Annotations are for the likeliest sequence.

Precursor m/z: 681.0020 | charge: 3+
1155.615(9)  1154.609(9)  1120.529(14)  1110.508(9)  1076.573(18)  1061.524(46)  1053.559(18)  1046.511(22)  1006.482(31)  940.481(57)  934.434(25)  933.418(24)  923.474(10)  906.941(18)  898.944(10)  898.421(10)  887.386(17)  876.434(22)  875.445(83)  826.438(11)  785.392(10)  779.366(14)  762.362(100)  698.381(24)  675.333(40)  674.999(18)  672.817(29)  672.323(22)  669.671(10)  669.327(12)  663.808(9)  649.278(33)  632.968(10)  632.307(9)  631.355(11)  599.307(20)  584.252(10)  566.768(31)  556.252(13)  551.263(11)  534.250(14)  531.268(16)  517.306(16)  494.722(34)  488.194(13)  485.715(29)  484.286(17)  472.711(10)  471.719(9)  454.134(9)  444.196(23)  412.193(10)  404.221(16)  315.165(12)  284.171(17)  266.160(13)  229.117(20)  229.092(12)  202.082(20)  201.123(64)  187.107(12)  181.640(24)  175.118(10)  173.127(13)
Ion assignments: a2 = 201.123 | b2 = 229.117 | y2-H2O = 266.160 | y2 = 284.171 | b7++ = 444.196 | y4 = 484.286 | b8-H2O++ = 485.715 | b8++ = 494.722 | b9++ = 551.263 | y5 = 599.307 | b11-NH3++ = 663.808 | precursor-H2O+++ = 674.999 | precursor-NH3+++ = 675.333 | y6 = 698.381 | b13++ = 779.366 | y13++ = 785.392 | y7 = 826.438 | b7 = 887.386 | y15-NH3++ = 898.421 | y15++ = 906.941 | y8 = 940.481 | y9 = 1053.559 | y10 = 1154.609 | y10 isotope = 1155.615
Peptide: DLDKYDHTINQVDSLHK (very strong, 99%)
Mods: none; Precursor error: -3.5 ppm; Bond coverage: 10 of 16; From protein: Protein SSO1 (SSO1, P32867); Location: 46-62; Neutral mass: 2039.984 Da; Order taken from the database: D1-L2, D3-K4, Y5-H7, S14-L15, H16-K17

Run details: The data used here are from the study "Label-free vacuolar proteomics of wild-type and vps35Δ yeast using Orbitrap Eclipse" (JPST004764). Species: Saccharomyces cerevisiae. The study asks which proteins, especially retromer cargoes, accumulate in the vacuole when the retromer subunit Vps35 is missing. Vacuoles were isolated from wild-type and vps35 deletion budding yeast grown to stationary phase and compared by label-free proteomics. Sample details: strain: BY4741; material: isolated vacuoles; genotype: vps35 deletion; time: stationary phase. Digestion protease: trypsin. Instrument: Orbitrap Eclipse; fragmentation: HCD.